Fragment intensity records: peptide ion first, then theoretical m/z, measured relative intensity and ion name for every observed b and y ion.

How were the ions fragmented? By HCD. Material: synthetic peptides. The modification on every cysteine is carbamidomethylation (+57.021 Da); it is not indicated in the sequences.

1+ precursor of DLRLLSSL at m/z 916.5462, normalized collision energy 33
219.1339:2 <y(2)>
306.1660:2 <y(3)>
385.2194:13 <b(3)>
498.3035:4 <b(4)>
611.3875:4 <b(5)>
688.4352:17 <y(6)>
698.4196:3 <b(6)>
785.4516:5 <b(7)>
801.5193:100 <y(7)>

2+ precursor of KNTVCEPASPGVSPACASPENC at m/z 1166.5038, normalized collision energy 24
293.0914:10 <y(2)>
443.2613:10 <b(4)>
519.1868:100 <y(4)>
603.2919:6 <b(5)>
606.2188:29 <y(5)>
677.2559:6 <y(6)>
732.3345:45 <b(6)>
837.2866:10 <y(7)>
900.4244:29 <b(8)>
907.4140:6 <b(18)²⁺>
987.4564:81 <b(9)>
1005.3765:45 <y(9)>
1020.4617:10 <b(20)²⁺>
1077.4832:19 <b(21)²⁺>
1092.4084:48 <y(10)>
1240.5990:48 <b(12)>
1327.6311:42 <b(13)>
1345.5511:77 <y(13)>
1432.5831:16 <y(14)>
1495.7209:10 <b(15)>
1600.6730:19 <y(16)>
1655.7516:6 <b(16)>
1726.7887:10 <b(17)>
1813.8208:32 <b(18)>
1889.7462:3 <y(18)>

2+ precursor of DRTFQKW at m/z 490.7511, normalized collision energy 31
205.0972:30 <y(1)>
272.1353:6 <b(2)>
333.1921:19 <y(2)>
373.1830:7 <b(3)>
388.7061:4 <b(6)²⁺>
433.2376:13 <y(6)²⁺>
461.2507:2 <y(3)>
520.2514:45 <b(4)>
648.3100:100 <b(5)>
709.3668:2 <y(5)>
776.4050:60 <b(6)>